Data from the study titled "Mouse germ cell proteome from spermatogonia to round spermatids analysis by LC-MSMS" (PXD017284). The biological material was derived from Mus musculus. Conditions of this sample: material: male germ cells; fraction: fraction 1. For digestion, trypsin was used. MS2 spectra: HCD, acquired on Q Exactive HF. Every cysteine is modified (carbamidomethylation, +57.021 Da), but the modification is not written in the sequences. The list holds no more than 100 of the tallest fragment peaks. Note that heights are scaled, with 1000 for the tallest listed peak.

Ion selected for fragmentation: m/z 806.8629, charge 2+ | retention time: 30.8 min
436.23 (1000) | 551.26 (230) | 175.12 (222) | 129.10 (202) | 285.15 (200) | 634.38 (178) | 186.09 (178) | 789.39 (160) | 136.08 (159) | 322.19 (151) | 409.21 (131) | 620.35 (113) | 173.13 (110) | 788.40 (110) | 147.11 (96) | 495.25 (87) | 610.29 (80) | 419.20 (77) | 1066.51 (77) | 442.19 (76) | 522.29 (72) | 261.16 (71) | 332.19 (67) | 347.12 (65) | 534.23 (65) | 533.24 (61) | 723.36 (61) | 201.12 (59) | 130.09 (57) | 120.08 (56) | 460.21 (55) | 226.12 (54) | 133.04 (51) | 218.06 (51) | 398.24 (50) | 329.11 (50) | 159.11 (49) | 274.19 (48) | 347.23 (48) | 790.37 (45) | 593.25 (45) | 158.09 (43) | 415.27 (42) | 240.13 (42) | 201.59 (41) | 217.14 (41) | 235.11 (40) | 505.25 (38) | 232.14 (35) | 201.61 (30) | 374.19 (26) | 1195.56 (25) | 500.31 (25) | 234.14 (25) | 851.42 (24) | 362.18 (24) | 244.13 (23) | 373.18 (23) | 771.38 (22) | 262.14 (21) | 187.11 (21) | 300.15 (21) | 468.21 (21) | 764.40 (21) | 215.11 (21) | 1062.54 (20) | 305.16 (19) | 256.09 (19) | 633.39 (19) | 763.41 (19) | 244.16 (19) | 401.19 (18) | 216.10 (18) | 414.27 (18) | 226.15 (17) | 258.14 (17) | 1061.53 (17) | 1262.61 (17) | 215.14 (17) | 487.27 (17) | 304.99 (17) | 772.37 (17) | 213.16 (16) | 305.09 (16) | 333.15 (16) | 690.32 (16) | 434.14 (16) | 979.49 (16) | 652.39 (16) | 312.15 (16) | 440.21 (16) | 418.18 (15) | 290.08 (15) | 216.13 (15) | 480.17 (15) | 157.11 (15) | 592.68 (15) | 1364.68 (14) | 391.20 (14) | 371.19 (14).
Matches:
* LSGCESQQLDYANK 0.99
Mods: only the fixed ones
Molecular formula: C66H105N19O26S
Calculated mass: 1611.7199 Da
Matched intensity: 23%
Cleavages seen: 12 of 13
Taxon: Mus musculus
Stretches of unproven order: L1-S2
Peak assignments:
129.10  y1-H2O
130.09  y1-NH3
133.04  imm C(cam)
136.08  imm Y
147.11  y1
173.13  a2
201.12  b2
240.13  b3-H2O
244.13  y2-NH3
258.14  b3
261.16  y2
332.19  y3
418.18  b4
495.25  y4
593.25  y5-NH3
610.29  y5
723.36  y6
851.42  y7
979.49  y8
1066.51  y9
1195.56  y10